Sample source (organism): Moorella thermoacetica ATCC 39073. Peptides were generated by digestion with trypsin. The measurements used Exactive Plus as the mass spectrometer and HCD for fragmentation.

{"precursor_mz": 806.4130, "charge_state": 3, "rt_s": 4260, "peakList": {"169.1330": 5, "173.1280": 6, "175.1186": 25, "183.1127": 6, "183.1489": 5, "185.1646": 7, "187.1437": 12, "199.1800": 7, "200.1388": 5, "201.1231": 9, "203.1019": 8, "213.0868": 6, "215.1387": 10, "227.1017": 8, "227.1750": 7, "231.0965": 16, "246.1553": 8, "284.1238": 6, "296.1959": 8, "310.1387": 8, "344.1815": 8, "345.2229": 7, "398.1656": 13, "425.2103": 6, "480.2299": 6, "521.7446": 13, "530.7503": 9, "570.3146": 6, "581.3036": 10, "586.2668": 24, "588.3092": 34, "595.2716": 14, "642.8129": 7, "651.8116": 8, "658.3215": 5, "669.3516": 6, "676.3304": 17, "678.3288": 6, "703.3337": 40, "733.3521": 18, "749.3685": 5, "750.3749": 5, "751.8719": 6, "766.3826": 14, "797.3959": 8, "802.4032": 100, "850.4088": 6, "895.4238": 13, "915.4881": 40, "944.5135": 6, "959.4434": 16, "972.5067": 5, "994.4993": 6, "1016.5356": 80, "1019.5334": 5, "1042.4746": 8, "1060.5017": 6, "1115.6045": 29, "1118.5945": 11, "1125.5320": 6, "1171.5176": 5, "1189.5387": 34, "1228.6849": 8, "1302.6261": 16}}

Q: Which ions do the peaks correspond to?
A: 173.13: int SL-CO; 175.12: y(1); 183.11: b(2)-NH3; 187.14: int TI-CO; 200.14: b(2); 201.12: int SL; 203.10: int ET-CO; 213.09: int ET-H2O; 215.14: int TI; 227.10: int PE; 231.10: int ET; 246.16: y(2); 284.12: int GPE; 344.18: int TEL; 345.22: y(3); 480.23: b(9)^2+; 521.74: b(10)-H2O^2+; 530.75: b(10)^2+; 586.27: b(11)-H2O^2+; 588.31: y(5); 595.27: b(11)^2+; 642.81: b(12)-H2O^2+; 651.81: b(12)^2+; 658.32: b(6)-H2O; 669.35: b(7)-CH4SO; 676.33: b(6); 703.33: y(6); 733.35: b(7); 751.87: b(14)^2+; 802.40: y(7); 915.49: y(8); 959.44: b(9); 1016.54: y(9); 1042.47: b(10)-H2O; 1060.50: b(10); 1115.60: y(10); 1125.53: b(11)-CH4SO; 1171.52: b(11)-H2O; 1189.54: b(11); 1228.68: y(11); 1302.63: b(12)

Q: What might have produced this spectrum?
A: KAM[Oxidation]ESLGPETELVTIVDNEVAR
Probability correct: 99%

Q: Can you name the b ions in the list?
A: b2, b6, b7, b9, b10, b11, b12 and b14.